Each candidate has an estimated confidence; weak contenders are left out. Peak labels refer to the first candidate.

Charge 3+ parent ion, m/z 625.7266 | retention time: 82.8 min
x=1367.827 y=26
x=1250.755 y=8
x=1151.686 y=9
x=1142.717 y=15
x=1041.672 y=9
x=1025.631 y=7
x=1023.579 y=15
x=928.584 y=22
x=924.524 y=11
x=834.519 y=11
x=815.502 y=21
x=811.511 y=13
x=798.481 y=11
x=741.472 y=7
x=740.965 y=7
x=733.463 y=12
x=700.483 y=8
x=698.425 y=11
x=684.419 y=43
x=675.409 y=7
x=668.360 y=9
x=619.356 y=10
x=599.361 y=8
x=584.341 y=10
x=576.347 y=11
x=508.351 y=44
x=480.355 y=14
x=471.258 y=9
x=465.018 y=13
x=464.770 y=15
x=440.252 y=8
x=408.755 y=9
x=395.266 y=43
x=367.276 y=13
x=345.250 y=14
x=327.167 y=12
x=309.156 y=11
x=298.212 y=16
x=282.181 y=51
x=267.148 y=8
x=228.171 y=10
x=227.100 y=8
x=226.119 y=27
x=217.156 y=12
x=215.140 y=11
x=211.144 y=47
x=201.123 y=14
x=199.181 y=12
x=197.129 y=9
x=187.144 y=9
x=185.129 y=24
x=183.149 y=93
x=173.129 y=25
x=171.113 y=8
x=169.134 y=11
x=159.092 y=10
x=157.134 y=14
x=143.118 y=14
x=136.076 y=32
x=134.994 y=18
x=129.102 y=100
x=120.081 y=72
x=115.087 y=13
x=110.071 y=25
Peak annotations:
| m/z | ion |
|---|---|
| 157.134 | internal-LA-CO |
| 173.129 | y3^2 |
| 183.149 | a2 |
| 185.129 | internal-LA |
| 187.144 | internal-TL-CO |
| 197.129 | internal-TL-H2O |
| 211.144 | b2 |
| 215.140 | internal-TL |
| 217.156 | y2 |
| 226.119 | internal-PQ |
| 228.171 | internal-KV |
| 282.181 | b3 |
| 298.212 | internal-LAL |
| 309.156 | internal-PQT-H2O |
| 327.167 | internal-PQT |
| 345.250 | y3 |
| 395.266 | b4 |
| 440.252 | internal-LPQT |
| 471.258 | internal-DQKV |
| 480.355 | a5 |
| 508.351 | b5 |
| 668.360 | internal-PQTLLD |
| 675.409 | y12-H2O^2 |
| 684.419 | y12^2 |
| 733.463 | b7 |
| 740.965 | y13^2 |
| 741.472 | y13^2 13C |
| 798.481 | y7-NH3 |
| 815.502 | y7 |
| 928.584 | y8 |
| 1041.672 | y9 |
| 1142.717 | y10 |
| 1367.827 | y12 |
Peptide matches:
1) PLALLPQTLLDQKVKVV | 0.99
Modified residues: none
Bond coverage: 10 of 16
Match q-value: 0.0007
Precursor neutral mass: 1874.158 Da
Residues the ladder does not order: P1-L2, P6-Q7, D11-V14

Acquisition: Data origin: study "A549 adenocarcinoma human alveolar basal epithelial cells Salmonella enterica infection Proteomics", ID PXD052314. The study covers Escherichia coli and Homo sapiens. The peptides were analyzed without enzymatic digestion. Instrument used: Orbitrap Exploris 480. Fragmentation used: HCD.